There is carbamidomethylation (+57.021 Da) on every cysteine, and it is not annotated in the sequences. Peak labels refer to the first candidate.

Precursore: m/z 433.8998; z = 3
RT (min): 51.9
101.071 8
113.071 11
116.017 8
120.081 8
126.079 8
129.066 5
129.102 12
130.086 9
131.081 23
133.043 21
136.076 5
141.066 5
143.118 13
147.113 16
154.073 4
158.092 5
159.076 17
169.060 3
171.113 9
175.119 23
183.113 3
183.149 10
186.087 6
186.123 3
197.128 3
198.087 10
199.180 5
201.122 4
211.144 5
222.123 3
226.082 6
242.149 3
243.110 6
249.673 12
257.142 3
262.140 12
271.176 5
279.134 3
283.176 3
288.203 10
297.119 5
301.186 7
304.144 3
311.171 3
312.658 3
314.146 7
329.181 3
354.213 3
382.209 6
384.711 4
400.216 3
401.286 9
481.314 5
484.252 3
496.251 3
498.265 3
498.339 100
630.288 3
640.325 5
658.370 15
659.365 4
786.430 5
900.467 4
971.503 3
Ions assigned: 175.119 y1; 288.203 y2; 401.286 y3; 498.339 y4; 249.673 y4++; 658.370 y5; 786.430 y6; 900.467 y7; 971.503 y8; 159.076 b2; 329.181 b4; 400.216 b5; 158.092 y1-NH3; 271.176 y2-NH3; 481.314 y4-NH3; 141.066 b2-H2O; 198.087 b3-H2O; 311.171 b4-H2O; 382.209 b5-H2O; 496.251 b6-H2O; 131.081 a2; 301.186 a4; 143.118 internal GL-CO; 171.113 internal GL; 183.149 internal PI-CO; 186.087 internal AN; 211.144 internal PI; 242.149 internal GLA; 243.110 internal NQ; 314.146 internal ANQ; 101.071 immonium Q; 133.043 immonium C(cam)
Candidates, best first: {"GTGLANQCPIIR": "99%"}
Mods: only the fixed ones | Monoisotopic mass: 1298.6765 Da | Mass error: +0.8 ppm | Protein match: 33 kDa subunit of oxygen evolving system of photosystem II (AXG93_4295s1910, A0A176WD99) | Species: Marchantia polymorpha | Observed mass: 1298.678 Da | Order not fixed by the main ion series: G1-T2, G3-L4

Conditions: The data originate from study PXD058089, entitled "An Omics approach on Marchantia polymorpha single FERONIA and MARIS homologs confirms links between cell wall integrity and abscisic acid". The origin of the sample is Marchantia polymorpha. The sample: run type: fraction series; material: thallus with rhizoids; pooled conditions: Tak-1, Tak-2, Mpfer-1, Mpmri-1; extract: strong cation exchange fractionation; fraction: SCX fraction 5. Protein cleavage by trypsin. Acquisition: HCD on Q Exactive Plus.